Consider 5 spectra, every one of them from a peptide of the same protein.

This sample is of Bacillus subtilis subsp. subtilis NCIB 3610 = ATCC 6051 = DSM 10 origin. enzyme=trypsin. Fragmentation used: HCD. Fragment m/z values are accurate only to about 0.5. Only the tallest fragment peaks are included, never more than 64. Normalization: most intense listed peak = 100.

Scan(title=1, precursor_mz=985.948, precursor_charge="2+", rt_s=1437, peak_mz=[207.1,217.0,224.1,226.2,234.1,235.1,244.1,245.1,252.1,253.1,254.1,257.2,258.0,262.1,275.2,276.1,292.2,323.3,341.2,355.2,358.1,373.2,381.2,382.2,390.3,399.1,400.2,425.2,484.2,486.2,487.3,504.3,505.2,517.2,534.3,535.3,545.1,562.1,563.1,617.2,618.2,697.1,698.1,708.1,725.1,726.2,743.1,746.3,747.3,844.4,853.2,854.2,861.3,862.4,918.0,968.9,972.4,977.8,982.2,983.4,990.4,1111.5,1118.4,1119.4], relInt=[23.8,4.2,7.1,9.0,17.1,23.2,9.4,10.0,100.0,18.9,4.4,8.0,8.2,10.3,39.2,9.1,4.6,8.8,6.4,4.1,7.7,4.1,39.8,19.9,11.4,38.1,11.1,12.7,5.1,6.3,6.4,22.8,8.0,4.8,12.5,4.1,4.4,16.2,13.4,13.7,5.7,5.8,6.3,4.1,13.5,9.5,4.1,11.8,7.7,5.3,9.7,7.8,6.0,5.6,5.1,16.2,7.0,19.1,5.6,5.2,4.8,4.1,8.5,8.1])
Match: HNFYYQEQDEINDKK - very high, 99%
Annotated peaks: 252.1 -> b2, 381.2 -> b3-H2O, 275.2 -> y2, 399.1 -> b3, 235.1 -> b2-NH3, 504.3 -> y4, 234.1 -> b2-H2O, 562.1 -> b4, 617.2 -> y5, 725.1 -> b5, 534.3 -> a4, 746.3 -> y6, 390.3 -> y3, 400.2 -> b3 isotope, 853.2 -> b6, 1118.4 -> y9, 258.0 -> y2-NH3, 505.2 -> y4 isotope, 257.2 -> y2-H2O, 224.1 -> a2, 972.4 -> y8-NH3, 487.3 -> y4-NH3, 861.3 -> y7, 618.2 -> y5 isotope, 982.2 -> b7, 844.4 -> y7-NH3, 545.1 -> b4-NH3, 373.2 -> y3-NH3, 708.1 -> b5-NH3

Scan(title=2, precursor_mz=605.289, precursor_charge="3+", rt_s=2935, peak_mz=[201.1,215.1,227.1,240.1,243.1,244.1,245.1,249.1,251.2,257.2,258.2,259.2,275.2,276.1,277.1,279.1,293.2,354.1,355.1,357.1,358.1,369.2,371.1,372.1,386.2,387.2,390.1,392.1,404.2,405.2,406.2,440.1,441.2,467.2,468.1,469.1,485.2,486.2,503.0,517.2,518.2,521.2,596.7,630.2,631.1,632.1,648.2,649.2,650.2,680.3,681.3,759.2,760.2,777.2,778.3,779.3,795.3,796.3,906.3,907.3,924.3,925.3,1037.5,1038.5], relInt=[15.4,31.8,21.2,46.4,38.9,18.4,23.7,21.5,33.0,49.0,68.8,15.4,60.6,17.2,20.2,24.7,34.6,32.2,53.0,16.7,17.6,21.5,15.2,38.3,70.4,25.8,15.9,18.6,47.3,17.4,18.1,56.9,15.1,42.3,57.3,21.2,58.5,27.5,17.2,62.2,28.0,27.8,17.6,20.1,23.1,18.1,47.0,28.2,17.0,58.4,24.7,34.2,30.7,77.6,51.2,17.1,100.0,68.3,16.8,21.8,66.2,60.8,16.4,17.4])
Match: QQDIYELEDYLEQK - very high, 99%
Annotated peaks: 795.3 -> y6, 777.2 -> b6, 924.3 -> y7, 517.2 -> y4, 275.2 -> y2, 485.2 -> b4, 680.3 -> y5, 468.1 -> b4-NH3, 355.1 -> b3-NH3, 257.2 -> b2 or y2-H2O, 404.2 -> y3, 648.2 -> b5, 467.2 -> b4-H2O, 372.1 -> b3, 354.1 -> b3-H2O, 518.2 -> y4 isotope, 681.3 -> y5 isotope, 907.3 -> y7-NH3, 469.1 -> b4-NH3 isotope, 630.2 -> b5-H2O, 405.2 -> y3 isotope, 906.3 -> y7-H2O, 1037.5 -> y8

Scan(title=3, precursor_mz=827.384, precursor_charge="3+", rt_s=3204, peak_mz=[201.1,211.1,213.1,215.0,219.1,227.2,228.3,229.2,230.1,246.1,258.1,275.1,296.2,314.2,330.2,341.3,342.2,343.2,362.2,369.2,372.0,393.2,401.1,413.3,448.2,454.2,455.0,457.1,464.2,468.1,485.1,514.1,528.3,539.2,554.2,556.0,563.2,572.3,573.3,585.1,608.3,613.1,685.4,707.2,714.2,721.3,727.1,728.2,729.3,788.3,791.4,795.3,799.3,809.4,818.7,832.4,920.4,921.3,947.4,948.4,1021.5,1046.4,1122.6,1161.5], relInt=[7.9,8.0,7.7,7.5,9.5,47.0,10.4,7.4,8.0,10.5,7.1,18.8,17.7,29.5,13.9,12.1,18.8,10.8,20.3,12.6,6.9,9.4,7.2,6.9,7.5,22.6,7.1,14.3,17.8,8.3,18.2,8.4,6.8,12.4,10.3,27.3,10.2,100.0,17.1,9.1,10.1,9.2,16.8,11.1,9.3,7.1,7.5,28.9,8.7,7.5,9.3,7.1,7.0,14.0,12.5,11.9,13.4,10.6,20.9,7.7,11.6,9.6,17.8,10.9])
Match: C(cam)NPLAGDPEDSYDVDFIPIGTGK - very high, 99%
Annotated peaks: 572.3 -> y6, 728.2 -> b7, 947.4 -> y9, 362.2 -> y4, 275.1 -> b2, 485.1 -> b4, 573.3 -> y6 isotope, 685.4 -> y7, 457.1 -> a4 or y5-H2O, 539.2 -> b5-NH3, 832.4 -> y8, 1161.5 -> y11, 613.1 -> b6, 729.3 -> b7 isotope, 468.1 -> b4-NH3, 948.4 -> y9 isotope, 258.1 -> b2-NH3, 372.0 -> b3, 413.3 -> b8^2+

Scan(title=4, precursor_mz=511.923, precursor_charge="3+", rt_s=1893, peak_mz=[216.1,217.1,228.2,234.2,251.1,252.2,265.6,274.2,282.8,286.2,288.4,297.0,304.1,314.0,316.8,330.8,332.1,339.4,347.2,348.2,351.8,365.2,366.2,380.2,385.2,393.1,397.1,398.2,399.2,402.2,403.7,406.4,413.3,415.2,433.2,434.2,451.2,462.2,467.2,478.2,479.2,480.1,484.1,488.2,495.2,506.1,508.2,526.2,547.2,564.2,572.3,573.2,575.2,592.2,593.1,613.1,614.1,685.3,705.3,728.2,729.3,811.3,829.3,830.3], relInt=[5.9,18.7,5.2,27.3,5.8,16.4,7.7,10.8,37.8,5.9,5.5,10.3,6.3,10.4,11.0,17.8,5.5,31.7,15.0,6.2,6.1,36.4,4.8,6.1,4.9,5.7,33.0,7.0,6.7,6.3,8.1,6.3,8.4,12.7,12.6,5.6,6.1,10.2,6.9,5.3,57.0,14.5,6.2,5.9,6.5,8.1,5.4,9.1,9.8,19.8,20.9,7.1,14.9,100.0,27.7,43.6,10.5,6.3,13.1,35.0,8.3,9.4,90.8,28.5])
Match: NLHNLITDSEYSK - very high, 99%
Annotated peaks: 592.2 -> b5, 829.3 -> y7, 479.2 -> b4, 613.1 -> y5, 728.2 -> y6, 397.1 -> y3, 830.3 -> y7 isotope, 593.1 -> b5 isotope, 234.2 -> y2, 564.2 -> a5, 347.2 -> b3-H2O, 575.2 -> b5-NH3, 480.1 -> b4 isotope, 705.3 -> b6, 415.2 -> y7^2+, 614.1 -> y5 isotope, 811.3 -> y7-H2O, 526.2 -> y4, 729.3 -> y6 isotope, 403.7 -> b7^2+, 506.1 -> prec-H2O^3+, 398.2 -> y3 isotope, 451.2 -> a4, 216.1 -> y2-H2O, 508.2 -> y4-H2O, 228.2 -> b2

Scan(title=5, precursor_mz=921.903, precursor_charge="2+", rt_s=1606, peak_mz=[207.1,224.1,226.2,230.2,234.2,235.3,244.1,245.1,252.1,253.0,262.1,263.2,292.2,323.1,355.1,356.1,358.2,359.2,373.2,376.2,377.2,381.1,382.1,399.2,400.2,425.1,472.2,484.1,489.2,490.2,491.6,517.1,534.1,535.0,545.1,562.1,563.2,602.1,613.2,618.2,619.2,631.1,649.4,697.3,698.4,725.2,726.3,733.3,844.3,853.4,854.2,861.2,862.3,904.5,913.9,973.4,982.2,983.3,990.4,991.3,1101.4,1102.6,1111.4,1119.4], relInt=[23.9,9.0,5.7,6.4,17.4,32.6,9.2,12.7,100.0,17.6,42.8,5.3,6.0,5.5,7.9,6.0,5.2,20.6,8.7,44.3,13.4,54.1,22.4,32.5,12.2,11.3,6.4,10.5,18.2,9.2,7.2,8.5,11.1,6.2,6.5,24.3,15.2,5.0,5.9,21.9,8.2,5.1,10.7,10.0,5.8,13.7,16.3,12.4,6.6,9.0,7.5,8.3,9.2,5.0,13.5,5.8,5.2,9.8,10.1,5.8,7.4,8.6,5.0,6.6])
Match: HNFYYQEQDEINDK - very high, 99%
Annotated peaks: 252.1 -> b2, 381.1 -> b3-H2O, 376.2 -> y3, 262.1 -> y2, 399.2 -> b3, 562.1 -> b4, 618.2 -> y5, 359.2 -> y3-NH3, 489.2 -> y4, 234.2 -> b2-H2O, 725.2 -> b5, 377.2 -> y3 isotope, 733.3 -> y6, 400.2 -> b3 isotope, 534.1 -> a4, 990.4 -> y8, 244.1 -> y2-H2O, 853.4 -> b6 or y13^2+, 224.1 -> a2, 619.2 -> y5 isotope, 1101.4 -> y9-NH3, 491.6 -> b7^2+, 545.1 -> b4-NH3, 472.2 -> y4-NH3, 613.2 -> b9^2+, 973.4 -> y8-NH3, 991.3 -> y8 isotope, 358.2 -> y3-H2O

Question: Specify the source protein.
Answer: Kanosamine-6-phosphate phosphatase (ntdB, O07565).

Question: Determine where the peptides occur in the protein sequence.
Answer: QQDIYELEDYLEQK (40-53), HNFYYQEQDEINDK (152-165), HNFYYQEQDEINDKK (152-166), CNPLAGDPEDSYDVDFIPIGTGK (187-209), NLHNLITDSEYSK (258-270).

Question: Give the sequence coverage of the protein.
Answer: Sequence coverage is 23% (65 of 282 residues).